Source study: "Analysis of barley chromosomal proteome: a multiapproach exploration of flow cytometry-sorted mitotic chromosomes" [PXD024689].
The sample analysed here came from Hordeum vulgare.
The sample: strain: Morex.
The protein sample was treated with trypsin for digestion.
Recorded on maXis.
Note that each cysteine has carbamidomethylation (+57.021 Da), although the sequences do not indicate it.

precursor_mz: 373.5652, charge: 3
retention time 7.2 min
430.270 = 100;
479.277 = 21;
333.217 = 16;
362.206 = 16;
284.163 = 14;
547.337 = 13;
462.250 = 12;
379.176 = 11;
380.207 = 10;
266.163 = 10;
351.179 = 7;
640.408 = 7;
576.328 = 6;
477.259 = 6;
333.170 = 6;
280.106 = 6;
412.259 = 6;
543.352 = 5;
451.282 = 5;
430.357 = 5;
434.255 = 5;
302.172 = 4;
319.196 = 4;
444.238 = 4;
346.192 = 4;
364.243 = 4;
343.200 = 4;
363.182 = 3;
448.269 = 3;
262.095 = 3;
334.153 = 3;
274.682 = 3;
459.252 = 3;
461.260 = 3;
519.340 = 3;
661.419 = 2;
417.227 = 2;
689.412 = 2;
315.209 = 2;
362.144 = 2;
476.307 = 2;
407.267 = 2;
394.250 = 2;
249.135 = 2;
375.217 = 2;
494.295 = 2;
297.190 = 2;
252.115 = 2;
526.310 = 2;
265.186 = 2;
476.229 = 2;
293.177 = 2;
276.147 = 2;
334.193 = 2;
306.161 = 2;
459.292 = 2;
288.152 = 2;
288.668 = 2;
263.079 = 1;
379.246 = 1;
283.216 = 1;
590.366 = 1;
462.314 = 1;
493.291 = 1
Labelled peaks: 333.217 (y3 +VSK) | 430.270 (y4 +P) | 543.352 (y5 +I) | 640.408 (y6 +P) | 266.163 (b2 +KH) | 380.207 (b3 +N) | 479.277 (b4 +V) | 576.328 (b5 +P) | 288.668 (b5(2+)) | 689.412 (b6 +I) | 315.209 (y3-H2O) | 412.259 (y4-H2O) | 249.135 (b2-NH3) | 363.182 (b3-NH3) | 461.260 (b4-H2O) | 462.250 (b4-NH3) | 451.282 (a4) | 661.419 (a6) | 284.163 (internal-PVS) | 351.179 (internal-HNV) | 407.267 (internal-VPIP)
Candidate sequences:
1. KHNVPIPVSK 0.99
Mods: none
Calculated mass: 1117.6608 Da
Precursor mass error: +11.6 ppm
Matched intensity: 62%
Cleavages seen: 6 of 9
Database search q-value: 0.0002
Taxon: Hordeum vulgare
Observed mass: 1117.674 Da
Order not fixed by the main ion series: K1-H2, V8-K10